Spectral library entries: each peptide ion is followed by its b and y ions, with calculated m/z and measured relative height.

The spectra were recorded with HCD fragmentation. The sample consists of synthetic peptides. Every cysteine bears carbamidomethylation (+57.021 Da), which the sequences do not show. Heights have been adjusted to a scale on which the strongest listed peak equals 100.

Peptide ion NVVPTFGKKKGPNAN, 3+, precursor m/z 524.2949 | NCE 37
629.849 <100> (y12^2)
214.119 <40> (b2)
679.383 <31> (y13^2)
530.799 <19> (y10^2)
581.322 <16> (y11^2)
913.521 <12> (y9)
1060.590 <12> (y10)
600.310 <10> (y6)
313.187 <9> (b3)
728.405 <9> (y7)
1161.637 <8> (y11)
133.061 <5> (y1)
472.215 <4> (y5)
415.194 <3> (y4)
457.264 <3> (y9^2)
856.500 <3> (y8)
1258.690 <2> (y12)

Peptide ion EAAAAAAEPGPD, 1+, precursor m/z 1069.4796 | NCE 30
385.172 <100> (y4)
231.098 <29> (y2)
288.119 <27> (y3)
485.235 <25> (b6)
556.273 <21> (b7)
414.198 <19> (b5)
343.161 <12> (b4)
272.124 <11> (b3)
685.315 <9> (b8)
514.214 <6> (y5)
201.087 <4> (b2)

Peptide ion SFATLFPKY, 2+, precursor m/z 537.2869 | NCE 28
839.466 <100> (y7)
407.229 <63> (y3)
235.108 <62> (b2)
768.429 <40> (y6)
554.297 <36> (y4)
667.381 <18> (y5)
306.145 <17> (b3)
310.176 <10> (y2)
182.081 <7> (y1)
520.277 <4> (b5)
892.493 <2> (b8)
986.535 <2> (y8)
493.771 <1> (y8^2)

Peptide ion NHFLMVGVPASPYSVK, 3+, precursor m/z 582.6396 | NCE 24
424.729 <100> (y8^2)
848.451 <92> (y8)
799.392 <69> (b7)
898.460 <32> (b8)
800.403 <26> (b15^2)
643.302 <13> (b5)
680.361 <12> (y6)
742.370 <11> (b6)
400.200 <10> (b7^2)
751.398 <10> (y7)
512.262 <7> (b4)
577.295 <6> (b11^2)
593.329 <6> (y5)
399.178 <3> (b3)
617.829 <3> (y12^2)
147.113 <2> (y1)
252.109 <2> (b2)
371.689 <2> (b6^2)
449.734 <2> (b8^2)
1004.541 <2> (y10)

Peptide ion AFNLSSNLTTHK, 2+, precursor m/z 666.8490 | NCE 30
887.458 <100> (y8)
1000.542 <48> (y9)
800.426 <29> (y7)
333.156 <25> (b3)
486.267 <13> (y4)
284.172 <11> (y2)
385.219 <9> (y3)
446.240 <9> (b4)
500.775 <9> (y9^2)
713.394 <9> (y6)
147.113 <5> (y1)
599.351 <5> (y5)
444.233 <4> (y8^2)
219.113 <3> (b2)
533.272 <2> (b5)
847.431 <1> (b8)

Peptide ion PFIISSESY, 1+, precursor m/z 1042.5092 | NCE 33
245.128 <100> (b2)
358.213 <97> (b3)
471.297 <14> (b4)
558.329 <8> (b5)
269.113 <5> (y2)
774.403 <3> (b7)
182.081 <2> (y1)
485.188 <2> (y4)
645.361 <2> (b6)
685.304 <2> (y6)
861.435 <2> (b8)
572.220 <1> (y5)
798.388 <1> (y7)

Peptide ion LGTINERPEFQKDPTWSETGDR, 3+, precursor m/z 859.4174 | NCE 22
764.891 <100> (b13^2)
1048.469 <52> (y9)
707.378 <18> (b12^2)
1163.496 <17> (y10)
524.738 <12> (y9^2)
1096.504 <10> (y18^2)
646.299 <9> (y11^2)
175.119 <8> (y1)
664.290 <8> (y6)
783.863 <8> (y13^2)
956.981 <7> (b16^2)
1010.527 <7> (b9)
1201.567 <7> (b21^2)
582.252 <6> (y10^2)
896.910 <6> (y15^2)
1285.654 <6> (b11)
863.942 <5> (b15^2)
974.961 <5> (y16^2)
272.160 <4> (b3)
643.330 <4> (b11^2)
813.418 <4> (b14^2)
1065.019 <4> (b18^2)
1157.595 <4> (b10)
1528.775 <4> (b13)
448.215 <3> (y4)
577.258 <3> (y5)
951.417 <3> (y8)
628.330 <2> (b6)
1000.497 <2> (b17^2)
1039.482 <2> (y17^2)
1153.046 <2> (y19^2)
1291.591 <2> (y11)

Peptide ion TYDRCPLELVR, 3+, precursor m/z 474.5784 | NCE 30
579.308 <100> (y9^2)
660.840 <50> (y10^2)
516.314 <49> (y4)
521.795 <24> (y8^2)
387.271 <22> (y3)
696.277 <20> (b5)
175.119 <13> (y1)
726.451 <10> (y6)
629.398 <9> (y5)
348.642 <7> (b5^2)
274.187 <6> (y2)
397.169 <6> (b6^2)
265.118 <5> (b2)
886.482 <4> (y7)
536.246 <3> (b4)
363.729 <2> (y6^2)
906.414 <2> (b7)
1035.456 <2> (b8)
443.744 <1> (y7^2)

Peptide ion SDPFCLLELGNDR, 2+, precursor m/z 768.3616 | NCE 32
816.421 <100> (y7)
703.337 <86> (y6)
1089.536 <86> (y9)
929.505 <68> (y8)
461.210 <63> (y4)
574.294 <63> (y5)
667.332 <42> (y11^2)
175.119 <25> (y1)
1236.604 <23> (y10)
300.119 <16> (b3)
607.218 <13> (b5)
720.302 <11> (b6)
1333.657 <10> (y11)
404.189 <8> (y3)
447.187 <8> (b4)
833.386 <6> (b7)
203.066 <5> (b2)
290.146 <5> (y2)
962.429 <4> (b8)
545.271 <3> (y9^2)
618.806 <2> (y10^2)

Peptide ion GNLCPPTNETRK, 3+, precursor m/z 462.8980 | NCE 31
471.754 <100> (y8^2)
423.227 <22> (y7^2)
172.072 <20> (b2)
285.156 <18> (b3)
845.448 <18> (y7)
551.769 <10> (y9^2)
942.500 <8> (y8)
748.395 <5> (y6)
404.262 <4> (y3)
647.347 <4> (y5)
147.113 <2> (y1)
533.304 <2> (y4)
374.701 <1> (y6^2)

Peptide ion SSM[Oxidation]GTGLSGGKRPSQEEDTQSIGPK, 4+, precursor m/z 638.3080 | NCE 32
743.708 <100> (y22^3)
792.720 <52> (y23^3)
950.972 <48> (y18^2)
301.187 <36> (y3)
907.456 <29> (y17^2)
175.071 <27> (b2)
634.317 <25> (y18^3)
845.436 <21> (y8)
691.019 <19> (y20^3)
724.701 <19> (y21^3)
501.303 <18> (y5)
730.409 <18> (y7)
1036.024 <17> (y20^2)
244.166 <12> (y2)
629.362 <8> (y6)
974.479 <8> (y9)
878.945 <7> (y16^2)
414.271 <6> (y4)
605.306 <6> (y17^3)
786.387 <6> (y14^2)
821.731 <6> (y24^3)
322.107 <5> (b3)
616.806 <5> (b13^2)
672.012 <5> (y19^3)
147.113 <4> (y1)
708.336 <4> (y13^2)
1007.514 <4> (y19^2)
1103.521 <4> (y10)
1115.059 <4> (y22^2)
365.708 <2> (y7^2)
850.434 <2> (y15^2)
423.222 <1> (y8^2)
568.280 <1> (b12^2)
853.394 <1> (b17^2)

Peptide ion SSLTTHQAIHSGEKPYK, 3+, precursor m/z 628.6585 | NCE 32
798.910 <100> (y14^2)
629.333 <98> (y11^2)
697.862 <73> (y12^2)
808.420 <71> (y7)
748.386 <67> (y13^2)
407.229 <60> (y3)
473.243 <39> (y8^2)
939.489 <38> (b9)
945.479 <38> (y8)
855.452 <35> (y15^2)
175.071 <32> (b2)
826.405 <31> (b8)
721.388 <27> (y6)
147.113 <25> (y1)
739.373 <23> (b14^2)
1129.600 <20> (y10)
389.203 <19> (b4)
538.778 <16> (b10^2)
755.368 <14> (b7)
535.324 <13> (y4)
675.326 <13> (b13^2)
1058.563 <13> (y9)
565.304 <12> (y10^2)
310.176 <11> (y2)
288.155 <10> (b3)
1257.659 <10> (y11)
869.431 <9> (b16^2)
898.968 <9> (y16^2)
404.714 <7> (y7^2)
529.785 <7> (y9^2)
582.294 <7> (b11^2)
627.310 <7> (b6)
610.805 <5> (b12^2)
787.900 <5> (b15^2)
664.366 <4> (y5)
413.706 <3> (b8^2)
490.251 <3> (b5)

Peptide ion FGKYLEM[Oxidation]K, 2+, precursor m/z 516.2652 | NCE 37
699.338 <100> (y5)
294.148 <96> (y2)
536.275 <66> (y4)
496.255 <58> (b4)
147.113 <52> (y1)
423.191 <44> (y3)
884.455 <29> (y7)
333.192 <27> (b3)
442.731 <27> (y7^2)
738.382 <27> (b6)
205.097 <25> (b2)
414.220 <23> (y6^2)
609.340 <22> (b5)
827.433 <14> (y6)
369.695 <1> (b6^2)